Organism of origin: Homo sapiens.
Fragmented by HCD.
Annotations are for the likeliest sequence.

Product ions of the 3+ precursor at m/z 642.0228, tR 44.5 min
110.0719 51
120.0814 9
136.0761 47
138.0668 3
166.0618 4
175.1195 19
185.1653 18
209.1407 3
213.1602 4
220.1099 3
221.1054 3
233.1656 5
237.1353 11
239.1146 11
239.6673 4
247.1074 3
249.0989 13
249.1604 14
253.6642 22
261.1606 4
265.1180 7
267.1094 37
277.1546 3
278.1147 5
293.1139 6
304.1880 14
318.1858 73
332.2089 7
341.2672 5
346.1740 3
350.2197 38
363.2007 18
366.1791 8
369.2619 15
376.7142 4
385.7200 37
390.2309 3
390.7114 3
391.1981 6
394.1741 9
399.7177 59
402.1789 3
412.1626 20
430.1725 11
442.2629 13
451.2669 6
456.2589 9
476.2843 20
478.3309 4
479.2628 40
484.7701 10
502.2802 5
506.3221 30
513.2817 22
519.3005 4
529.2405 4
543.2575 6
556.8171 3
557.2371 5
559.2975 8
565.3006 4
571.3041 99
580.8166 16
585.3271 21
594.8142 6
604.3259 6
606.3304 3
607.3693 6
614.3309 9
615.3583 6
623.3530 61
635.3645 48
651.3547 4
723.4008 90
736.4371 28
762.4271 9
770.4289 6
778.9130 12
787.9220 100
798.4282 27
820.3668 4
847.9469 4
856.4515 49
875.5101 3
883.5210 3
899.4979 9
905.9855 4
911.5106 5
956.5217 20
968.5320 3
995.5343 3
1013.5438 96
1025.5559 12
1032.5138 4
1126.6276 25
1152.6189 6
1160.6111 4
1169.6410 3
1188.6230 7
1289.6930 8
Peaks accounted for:
* 110.0719 = imm H
* 120.0814 = imm F
* 136.0761 = imm Y
* 175.1195 = y1
* 185.1653 = internal IV-CO
* 209.1407 = internal VH-CO
* 213.1602 = internal IV
* 233.1656 = internal IF-CO
* 237.1353 = internal VH
* 239.1146 = internal HE-CO
* 249.0989 = internal HE-H2O
* 249.1604 = internal YI-CO
* 253.6642 = b4++
* 261.1606 = internal IF
* 265.1180 = internal EY-CO
* 267.1094 = internal HE
* 277.1546 = internal YI
* 278.1147 = internal GGY
* 293.1139 = internal EY
* 318.1858 = b5++
* 341.2672 = a3
* 346.1740 = y3-NH3
* 350.2197 = internal IVH
* 363.2007 = y3
* 366.1791 = internal VHE
* 369.2619 = b3
* 390.7114 = b6-H2O++
* 391.1981 = internal YIGG
* 399.7177 = b6++
* 412.1626 = internal HEY-H2O
* 430.1725 = internal HEY
* 456.2589 = b7++
* 476.2843 = y4
* 479.2628 = internal IVHE
* 484.7701 = b8++
* 506.3221 = b4
* 513.2817 = b9++
* 529.2405 = internal VHEY
* 543.2575 = internal HEYI
* 594.8142 = b10++
* 606.3304 = y5-NH3
* 607.3693 = a5
* 623.3530 = y5
* 635.3645 = b5
* 651.3547 = b11++
* 736.4371 = y6
* 770.4289 = a6
* 798.4282 = b6
* 883.5210 = a7
* 899.4979 = y7
* 911.5106 = b7
* 956.5217 = y8
* 968.5320 = b8
* 995.5343 = y9-H2O
* 1013.5438 = y9
* 1025.5559 = b9
* 1126.6276 = y10
* 1188.6230 = b10
* 1289.6930 = y11
What it could be:
1. RIVHEYIGGYIFLSTR: 0.99
Modifications: none; Formula: C90H138N24O23; Calculated monoisotopic mass: 1923.0367 Da; Explained intensity: 64%; Bonds covered: 12 of 15; Organism: Homo sapiens; Residues whose order the peaks leave open: R1-V3, S14-T15